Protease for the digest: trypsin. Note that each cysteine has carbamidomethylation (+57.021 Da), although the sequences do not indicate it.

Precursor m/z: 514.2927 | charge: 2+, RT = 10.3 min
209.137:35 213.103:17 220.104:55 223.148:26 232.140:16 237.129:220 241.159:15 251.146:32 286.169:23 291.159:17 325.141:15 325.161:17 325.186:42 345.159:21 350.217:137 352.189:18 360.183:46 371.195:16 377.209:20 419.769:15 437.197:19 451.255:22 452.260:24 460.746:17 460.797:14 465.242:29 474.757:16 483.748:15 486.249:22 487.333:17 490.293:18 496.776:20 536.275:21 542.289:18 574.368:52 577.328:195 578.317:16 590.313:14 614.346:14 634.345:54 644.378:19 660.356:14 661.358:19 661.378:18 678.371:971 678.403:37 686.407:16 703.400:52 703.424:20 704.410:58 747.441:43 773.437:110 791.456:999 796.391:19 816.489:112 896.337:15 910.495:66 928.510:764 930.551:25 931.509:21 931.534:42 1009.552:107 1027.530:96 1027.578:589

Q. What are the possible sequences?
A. {"VHITSITTR": "near certain"}

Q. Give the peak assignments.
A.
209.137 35 a2
213.103 17 n/a
220.104 55 n/a
223.148 26 n/a
232.140 16 n/a
237.129 220 b2
241.159 15 n/a
251.146 32 internal-HI
286.169 23 n/a
291.159 17 n/a
325.141 15 n/a
325.161 17 n/a
325.186 42 n/a
345.159 21 n/a
350.217 137 b3
352.189 18 n/a
360.183 46 y3-NH3
371.195 16 n/a
377.209 20 y3
419.769 15 n/a
437.197 19 n/a
451.255 22 b4
452.260 24 n/a
460.746 17 n/a
460.797 14 n/a
465.242 29 n/a
474.757 16 n/a
483.748 15 n/a
486.249 22 n/a
487.333 17 n/a
490.293 18 y4
496.776 20 n/a
536.275 21 n/a
542.289 18 n/a
574.368 52 n/a
577.328 195 y5
578.317 16 n/a
590.313 14 n/a
614.346 14 n/a
634.345 54 n/a
644.378 19 n/a
660.356 14 y6-H2O
661.358 19 n/a
661.378 18 n/a
678.371 971 y6
678.403 37 n/a
686.407 16 n/a
703.400 52 n/a
703.424 20 n/a
704.410 58 n/a
747.441 43 n/a
773.437 110 y7-H2O
791.456 999 y7
796.391 19 n/a
816.489 112 n/a
896.337 15 n/a
910.495 66 y8-H2O
928.510 764 y8
930.551 25 n/a
931.509 21 n/a
931.534 42 n/a
1009.552 107 n/a
1027.530 96 n/a
1027.578 589 p